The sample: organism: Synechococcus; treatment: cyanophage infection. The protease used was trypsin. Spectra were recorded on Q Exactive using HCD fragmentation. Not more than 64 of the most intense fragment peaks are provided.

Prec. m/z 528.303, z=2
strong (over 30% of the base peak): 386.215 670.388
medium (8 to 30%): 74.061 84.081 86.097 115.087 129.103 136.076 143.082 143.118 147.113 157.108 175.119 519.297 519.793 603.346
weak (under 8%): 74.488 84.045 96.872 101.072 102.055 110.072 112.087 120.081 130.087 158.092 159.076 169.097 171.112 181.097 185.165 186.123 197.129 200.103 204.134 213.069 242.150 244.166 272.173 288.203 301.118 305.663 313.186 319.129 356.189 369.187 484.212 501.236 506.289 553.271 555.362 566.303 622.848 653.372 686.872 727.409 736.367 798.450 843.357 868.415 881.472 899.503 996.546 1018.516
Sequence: RTLLADGPGR (high, 99%)
Mods: none | Formula: C44H78N16O14 | Intensity explained: 57% | Backbone bonds with an ion: 6 of 9 | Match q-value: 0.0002 | Precursor neutral mass: 1054.591 Da
Explained peaks:
74.061  immonium T
86.097  immonium L/I
112.087  immonium R-NH3
157.108  y_1-H2O
158.092  y_1-NH3
175.119  y_1
369.187  y_4-NH3
386.215  y_4
484.212  y_5-NH3
501.236  y_5
519.297  precursor-H2O²⁺
519.793  precursor-NH3²⁺
555.362  b_5
670.388  b_6
727.409  b_7
798.450  y_8
899.503  y_9